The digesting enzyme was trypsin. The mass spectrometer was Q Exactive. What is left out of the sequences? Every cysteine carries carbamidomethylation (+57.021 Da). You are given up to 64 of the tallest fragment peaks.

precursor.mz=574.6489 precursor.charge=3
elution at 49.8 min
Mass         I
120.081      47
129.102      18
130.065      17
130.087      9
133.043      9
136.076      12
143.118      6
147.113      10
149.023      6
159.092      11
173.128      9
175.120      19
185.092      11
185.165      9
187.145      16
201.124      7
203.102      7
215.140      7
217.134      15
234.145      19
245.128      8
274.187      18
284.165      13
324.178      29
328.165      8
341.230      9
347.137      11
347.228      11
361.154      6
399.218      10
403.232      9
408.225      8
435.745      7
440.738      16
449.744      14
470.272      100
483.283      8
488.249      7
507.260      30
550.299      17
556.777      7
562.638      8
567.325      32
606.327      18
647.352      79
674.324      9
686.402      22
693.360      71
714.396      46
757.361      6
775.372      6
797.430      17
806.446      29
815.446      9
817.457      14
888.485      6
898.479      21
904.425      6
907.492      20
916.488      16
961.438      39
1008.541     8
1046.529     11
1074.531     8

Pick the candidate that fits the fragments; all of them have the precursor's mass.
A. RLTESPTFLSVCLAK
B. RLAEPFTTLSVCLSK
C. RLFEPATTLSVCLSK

Pick B, RLAEPFTTLSVCLSK. A count of matched b and y ions gives 1 for A, 17 for B and 13 for C.

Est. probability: 99%
Fragment assignments:
147.113	y1+ +K
234.145	y2+ +S
347.228	y3+ +L
507.260	y4+ +C
606.327	y5+ +V
693.360	y6+ +S
806.446	y7+ +L
907.492	y8+ +T
1008.541	y9+ +T
341.230	b3+ +RLA
470.272	b4+ +E
567.325	b5+ +P
284.165	b5++
714.396	b6+ +F
815.446	b7+ +T
408.225	b7++
916.488	b8+ +T
129.102	y1-H2O+
130.087	y1-NH3+
245.128	y4-H2O++
550.299	b5-NH3+
797.430	b7-H2O+
399.218	b7-H2O++
898.479	b8-H2O+
449.744	b8-H2O++
686.402	a6+
173.128	internal LS-CO
185.092	internal TT-H2O
187.145	internal TL-CO
201.124	internal LS
203.102	internal TT
215.140	internal TL
347.137	internal SVC
361.154	internal CLS
120.081	imm(F)
133.043	imm(C(cam))
Probable co-eluting peptide: TRTEWTEGLPFEVR (3+, m/z 574.29): y1+ 175.120, y2+ 274.187, y3+ 403.232, b4+ 488.249, y5+ 647.352, b5+ 674.324, b6+ 775.372, y7+ 817.457, b8+ 961.438